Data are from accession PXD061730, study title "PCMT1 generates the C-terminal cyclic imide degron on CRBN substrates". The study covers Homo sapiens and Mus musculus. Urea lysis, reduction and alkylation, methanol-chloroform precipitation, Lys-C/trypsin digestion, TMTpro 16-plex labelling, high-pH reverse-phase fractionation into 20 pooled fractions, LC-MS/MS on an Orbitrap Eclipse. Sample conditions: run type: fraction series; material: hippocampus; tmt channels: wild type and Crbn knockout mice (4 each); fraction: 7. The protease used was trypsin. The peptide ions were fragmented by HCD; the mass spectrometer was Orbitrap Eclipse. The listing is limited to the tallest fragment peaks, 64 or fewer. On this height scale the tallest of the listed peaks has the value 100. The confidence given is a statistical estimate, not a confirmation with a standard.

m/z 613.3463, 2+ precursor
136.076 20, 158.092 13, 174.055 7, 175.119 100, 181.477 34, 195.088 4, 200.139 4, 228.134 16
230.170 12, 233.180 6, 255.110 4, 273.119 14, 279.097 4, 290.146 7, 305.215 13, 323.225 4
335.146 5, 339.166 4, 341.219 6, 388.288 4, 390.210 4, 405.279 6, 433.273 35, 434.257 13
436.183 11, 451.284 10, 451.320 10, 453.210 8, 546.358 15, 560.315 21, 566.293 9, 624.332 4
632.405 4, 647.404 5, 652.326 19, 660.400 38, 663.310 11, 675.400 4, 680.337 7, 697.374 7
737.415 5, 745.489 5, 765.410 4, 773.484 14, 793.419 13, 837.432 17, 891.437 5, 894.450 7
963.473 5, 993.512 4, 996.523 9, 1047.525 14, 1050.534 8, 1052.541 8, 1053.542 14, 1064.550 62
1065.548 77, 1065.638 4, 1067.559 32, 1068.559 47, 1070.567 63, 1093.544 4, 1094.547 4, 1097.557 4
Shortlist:
1) [TMTpro]-QLNLYDR (good, 85%)
2) [TMTpro]-QINIYDR (speculative, 15%)
Mass alone cannot separate the I and L versions.
Precursor error: -0.6 ppm
Matched intensity: 37%
Backbone bonds with an ion: 6 of 6
Neutral mass: 1224.678 Da
Order taken from the database: none
Ion assignments for the first candidate:
175.119 y1
660.400 b3
433.273 b1
136.076 imm Y
546.358 b2
773.484 b4
273.119 y2-NH3
158.092 y1-NH3
305.215 whole tag
793.419 y6
436.183 y3-NH3
663.310 y5-NH3
566.293 y4
453.210 y3
680.337 y5
290.146 y2
405.279 a1
341.219 LNL internal
745.489 a4
632.405 a3